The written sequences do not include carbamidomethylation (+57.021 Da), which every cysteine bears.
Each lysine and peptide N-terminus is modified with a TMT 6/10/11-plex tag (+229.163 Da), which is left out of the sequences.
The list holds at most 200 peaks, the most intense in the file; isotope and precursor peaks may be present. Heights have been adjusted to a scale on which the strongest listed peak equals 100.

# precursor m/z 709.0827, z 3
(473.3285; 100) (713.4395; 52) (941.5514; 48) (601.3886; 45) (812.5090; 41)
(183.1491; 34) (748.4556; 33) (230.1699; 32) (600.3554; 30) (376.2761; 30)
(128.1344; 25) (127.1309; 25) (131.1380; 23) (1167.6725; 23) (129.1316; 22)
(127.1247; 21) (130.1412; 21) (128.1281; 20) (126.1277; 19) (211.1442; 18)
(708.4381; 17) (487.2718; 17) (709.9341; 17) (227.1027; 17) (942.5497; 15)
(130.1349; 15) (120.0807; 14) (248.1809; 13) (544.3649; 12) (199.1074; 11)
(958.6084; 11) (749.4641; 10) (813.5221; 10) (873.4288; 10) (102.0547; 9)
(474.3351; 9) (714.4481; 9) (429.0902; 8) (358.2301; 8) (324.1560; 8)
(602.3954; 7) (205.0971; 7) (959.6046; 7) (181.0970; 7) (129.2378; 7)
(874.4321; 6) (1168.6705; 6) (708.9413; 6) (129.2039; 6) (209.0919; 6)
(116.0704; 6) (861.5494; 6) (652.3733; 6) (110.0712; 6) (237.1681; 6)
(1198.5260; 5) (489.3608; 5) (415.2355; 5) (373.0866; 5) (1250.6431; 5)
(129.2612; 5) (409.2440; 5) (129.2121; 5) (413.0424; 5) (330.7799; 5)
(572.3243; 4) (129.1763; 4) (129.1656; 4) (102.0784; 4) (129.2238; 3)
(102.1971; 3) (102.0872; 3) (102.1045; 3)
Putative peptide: QEILVEPEPLFGAPK
How sure: confident
Close rivals: none in contention
Modified residues: only the fixed ones | Mass error: +1.2 ppm | Bonds covered: 11 of 14 | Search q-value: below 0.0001 | Precursor neutral mass: 2124.226 Da
Matched peaks:
* 473.3285 = y(2)
* 713.4395 = b(4)
* 941.5514 = b(6)
* 601.3886 = y(4)
* 812.5090 = b(5)
* 183.1491 = int. PL-CO
* 748.4556 = y(5)
* 230.1699 = intact tag
* 600.3554 = b(3)
* 376.2761 = y(1)
* 128.1344 = reporter
* 127.1309 = reporter
* 131.1380 = reporter
* 1167.6725 = y(9)-NH3
* 129.1316 = reporter
* 127.1247 = reporter
* 130.1412 = reporter
* 128.1281 = reporter
* 126.1277 = reporter
* 211.1442 = int. PL
* 487.2718 = b(2)
* 227.1027 = int. EP
* 942.5497 = b(6) M+1
* 130.1349 = reporter
* 120.0807 = Imm-F
* 544.3649 = y(3)
* 199.1074 = int. EP-CO
* 749.4641 = y(5) M+1
* 102.0547 = Imm-E
* 474.3351 = y(2) M+1
* 714.4481 = b(4) M+1
* 358.2301 = b(1)
* 324.1560 = int. PEP
* 602.3954 = y(4) M+1
* 205.0971 = int. FG
* 1168.6705 = y(9)-NH3 M+1
* 209.0919 = int. EP-H2O
* 237.1681 = y(2) 2+
* 415.2355 = int. PLFG

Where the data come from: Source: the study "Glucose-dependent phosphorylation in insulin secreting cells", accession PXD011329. The sample derives from Rattus norvegicus. Recorded for this sample: strain: INS-1E; material: cell lysate; medium: Krebs-Ringer bicarbonate HEPES buffer; multiplexed conditions: high glucose 16.7 mM and low glucose 2.5 mM at 5, 30 and 60 min. For digestion, trypsin was used. MS/MS acquired on LTQ Orbitrap Elite.